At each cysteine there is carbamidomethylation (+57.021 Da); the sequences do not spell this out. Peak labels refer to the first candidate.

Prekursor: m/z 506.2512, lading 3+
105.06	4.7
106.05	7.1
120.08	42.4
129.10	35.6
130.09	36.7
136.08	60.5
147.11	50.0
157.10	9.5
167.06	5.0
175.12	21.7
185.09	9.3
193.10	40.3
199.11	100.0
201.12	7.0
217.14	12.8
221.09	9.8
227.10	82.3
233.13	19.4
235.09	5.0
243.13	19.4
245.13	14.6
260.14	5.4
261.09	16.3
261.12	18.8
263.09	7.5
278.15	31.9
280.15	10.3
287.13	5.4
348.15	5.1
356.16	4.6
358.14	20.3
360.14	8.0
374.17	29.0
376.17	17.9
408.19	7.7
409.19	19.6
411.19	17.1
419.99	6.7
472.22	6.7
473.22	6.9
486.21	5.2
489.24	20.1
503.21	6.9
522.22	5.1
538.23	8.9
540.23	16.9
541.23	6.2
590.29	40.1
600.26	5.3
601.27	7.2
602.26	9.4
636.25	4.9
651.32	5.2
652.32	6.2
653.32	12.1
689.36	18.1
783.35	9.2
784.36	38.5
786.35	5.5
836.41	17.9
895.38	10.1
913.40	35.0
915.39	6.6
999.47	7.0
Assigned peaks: 175.12 [y1], 489.24 [y4], 590.29 [y5], 689.36 [y6], 836.41 [y7], 221.09 [b2], 287.13 [y2-NH3], 472.22 [y4-NH3], 193.10 [a2], 348.15 [int(SPY)], 408.19 [int(PYF)], 120.08 [F immonium], 136.08 [Y immonium]
Likeliest peptide: GYISPYFVTNAER
Conf.: 99%
Precursor error: -2.6 ppm
Share of listed intensity explained: 26%
Bond coverage: 6 of 12
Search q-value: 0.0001
Source protein: Chaperonin GroEL (groEL, A0A0K2G9S5)
Location: 197-209

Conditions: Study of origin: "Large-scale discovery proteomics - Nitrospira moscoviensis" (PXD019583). Organism of origin: Nitrospira moscoviensis. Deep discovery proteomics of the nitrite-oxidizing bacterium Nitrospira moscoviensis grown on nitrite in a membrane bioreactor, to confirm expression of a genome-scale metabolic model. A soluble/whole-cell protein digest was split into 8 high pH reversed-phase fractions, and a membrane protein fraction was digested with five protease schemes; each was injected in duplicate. Proteolytic enzyme: trypsin. Analysis was carried out on Q Exactive.